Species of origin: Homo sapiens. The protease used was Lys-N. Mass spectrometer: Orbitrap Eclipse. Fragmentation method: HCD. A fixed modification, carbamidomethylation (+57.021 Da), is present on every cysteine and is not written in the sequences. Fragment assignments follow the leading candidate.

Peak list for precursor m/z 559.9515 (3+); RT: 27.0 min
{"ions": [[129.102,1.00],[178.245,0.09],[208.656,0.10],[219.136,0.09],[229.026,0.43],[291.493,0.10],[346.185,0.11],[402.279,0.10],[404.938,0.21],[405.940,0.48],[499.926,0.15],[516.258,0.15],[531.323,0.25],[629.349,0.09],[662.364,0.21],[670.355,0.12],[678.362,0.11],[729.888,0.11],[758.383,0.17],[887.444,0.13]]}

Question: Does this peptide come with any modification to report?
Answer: Yes, specifically oxidation on M9.

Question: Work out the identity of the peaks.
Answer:
  402.279 y3+
  531.323 y4+
  678.362 y5+
  516.258 b4+
  629.349 b5+
  758.383 b6+
  129.102 y1-H2O+

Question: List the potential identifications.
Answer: KQQMLENQM(+15.99)EVRK (0.90) / KQQM(+15.99)LENQMEVRK (0.10)
The doubt is over which residue is modified.

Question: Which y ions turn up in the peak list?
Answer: y3, y4 and y5.

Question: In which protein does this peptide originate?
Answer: Spectrin beta chain, non-erythrocytic 1 (SPTBN1, Q01082), residues 1421 to 1433.

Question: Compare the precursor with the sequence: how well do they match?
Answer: The expected m/z is 559.9519, making the error -0.7 ppm.